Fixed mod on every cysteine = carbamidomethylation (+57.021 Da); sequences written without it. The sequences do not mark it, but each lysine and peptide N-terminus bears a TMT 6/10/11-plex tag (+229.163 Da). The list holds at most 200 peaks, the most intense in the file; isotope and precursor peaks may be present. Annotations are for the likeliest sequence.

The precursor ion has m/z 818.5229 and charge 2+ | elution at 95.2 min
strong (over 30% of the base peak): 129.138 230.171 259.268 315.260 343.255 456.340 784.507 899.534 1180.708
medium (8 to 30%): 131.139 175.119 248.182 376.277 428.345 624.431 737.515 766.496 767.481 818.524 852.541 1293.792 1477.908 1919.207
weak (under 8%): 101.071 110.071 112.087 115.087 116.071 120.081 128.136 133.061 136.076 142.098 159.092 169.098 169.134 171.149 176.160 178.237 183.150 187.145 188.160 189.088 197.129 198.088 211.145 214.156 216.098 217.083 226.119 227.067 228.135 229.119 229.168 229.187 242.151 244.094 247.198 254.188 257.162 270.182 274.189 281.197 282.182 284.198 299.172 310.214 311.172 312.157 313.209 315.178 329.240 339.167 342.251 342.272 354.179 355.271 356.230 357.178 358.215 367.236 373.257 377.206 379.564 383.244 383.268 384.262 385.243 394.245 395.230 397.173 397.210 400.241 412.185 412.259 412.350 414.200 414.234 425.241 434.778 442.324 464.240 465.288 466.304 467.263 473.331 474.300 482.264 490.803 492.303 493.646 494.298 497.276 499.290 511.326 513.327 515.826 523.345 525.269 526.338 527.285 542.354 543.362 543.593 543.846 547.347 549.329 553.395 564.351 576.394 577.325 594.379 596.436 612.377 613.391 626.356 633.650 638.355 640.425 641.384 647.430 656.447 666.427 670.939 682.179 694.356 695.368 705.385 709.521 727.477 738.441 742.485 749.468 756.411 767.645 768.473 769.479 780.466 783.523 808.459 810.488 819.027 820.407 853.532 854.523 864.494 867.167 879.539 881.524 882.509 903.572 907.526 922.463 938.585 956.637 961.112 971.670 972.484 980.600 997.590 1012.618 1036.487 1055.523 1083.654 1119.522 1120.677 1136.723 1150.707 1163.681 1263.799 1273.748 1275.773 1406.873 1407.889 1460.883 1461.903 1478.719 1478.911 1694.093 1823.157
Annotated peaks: 101.071 (imm(Q)) | 112.087 (imm(R-NH3)) | 128.136 (reporter ion) | 129.138 (reporter ion) | 131.139 (reporter ion) | 169.098 (PA internal) | 175.119 (y1) | 183.150 (IP-CO internal) | 211.145 (IP internal) | 214.156 (QL-CO internal) | 216.098 (N[+0.9840]Q-CO internal) | 229.119 (IN[+0.9840] internal) | 230.171 (cleaved tag) | 242.151 (QL internal) | 244.094 (N[+0.9840]Q internal) | 257.162 (y2-NH3) | 270.182 (GLV internal) | 274.189 (y2) | 282.182 (IPA internal) | 284.198 (LGL internal) | 299.172 (QLG internal) | 315.260 (a1) | 343.255 (b1) | 356.230 (y3-NH3) | 357.178 (IN[+0.9840]Q internal) | 373.257 (y3) | 383.268 (LGLV internal) | 397.210 (PAIN[+0.9840] internal) | 412.259 (QLGL internal) | 414.200 (N[+0.9840]QLG internal) | 428.345 (a2) | 456.340 (b2) | 525.269 (PAIN[+0.9840]Q internal) | 526.338 (y5-NH3) | 543.362 (y5) | 553.395 (b3) | 596.436 (a4) | 624.431 (b4) | 638.355 (PAIN[+0.9840]QL internal) | 656.447 (y6) | 709.521 (a5) | 737.515 (b5) | 767.481 (y7-NH3) | 784.507 (y7) | 818.524 (precursor++) | 819.027 (precursor++ 13C) | 852.541 (b6) | 882.509 (y8-NH3) | 899.534 (y8) | 980.600 (b7) | 1012.618 (y9) | 1083.654 (y10) | 1150.707 (b9) | 1163.681 (y11-NH3) | 1180.708 (y11) | 1263.799 (b10) | 1293.792 (y12)
Proposed peptides:
1. IIPAIN[+0.9840]QLGLVVR, very strong
Chemical formula: C73[13C]4H135N18[15N]O19
Precursor error: +1.6 ppm
Share of listed intensity explained: 65%
Backbone bonds with an ion: 12 of 12
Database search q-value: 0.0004

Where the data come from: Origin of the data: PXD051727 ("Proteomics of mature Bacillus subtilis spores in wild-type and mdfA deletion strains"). The sample was taken from Bacillus subtilis PY79. The sample: strain: PY79; material: mature spores; extract: high pH reversed-phase peptide fraction; fraction: 7. The protein sample was treated with trypsin for digestion. MS instrument: Orbitrap Fusion.